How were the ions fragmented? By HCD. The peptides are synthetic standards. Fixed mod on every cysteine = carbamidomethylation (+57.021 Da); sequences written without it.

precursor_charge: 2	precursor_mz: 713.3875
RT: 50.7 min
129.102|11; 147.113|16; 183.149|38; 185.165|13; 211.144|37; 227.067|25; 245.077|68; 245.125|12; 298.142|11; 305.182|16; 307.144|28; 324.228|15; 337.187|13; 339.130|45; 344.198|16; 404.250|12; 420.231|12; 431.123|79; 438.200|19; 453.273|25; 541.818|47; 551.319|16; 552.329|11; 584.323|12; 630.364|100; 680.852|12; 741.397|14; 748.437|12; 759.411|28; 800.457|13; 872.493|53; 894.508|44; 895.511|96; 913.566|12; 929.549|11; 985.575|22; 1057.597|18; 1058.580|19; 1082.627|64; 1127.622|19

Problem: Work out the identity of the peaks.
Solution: y1 = 147.113 | y2 = 307.144 | y3 = 420.231 | y5 = 630.364 | y6 = 759.411 | y7 = 872.493 | y8 = 985.575 | y9 = 1082.627 | y9^2 = 541.818 | b2 = 245.077 | y1-H2O = 129.102 | y6-H2O = 741.397 | b2-H2O = 227.067 | int. PL-CO = 183.149 | int. PL = 211.144 | int. PLL = 324.228 | int. PLLE = 453.273

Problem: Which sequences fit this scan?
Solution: EDVPLLEPLICK, 99%
Likely co-fragmented peptide: EDGMVPFVFVGTK/2 at m/z 713.36, with y3 = 305.182 | y4 = 404.250 | y5 = 551.319 | y8 = 894.508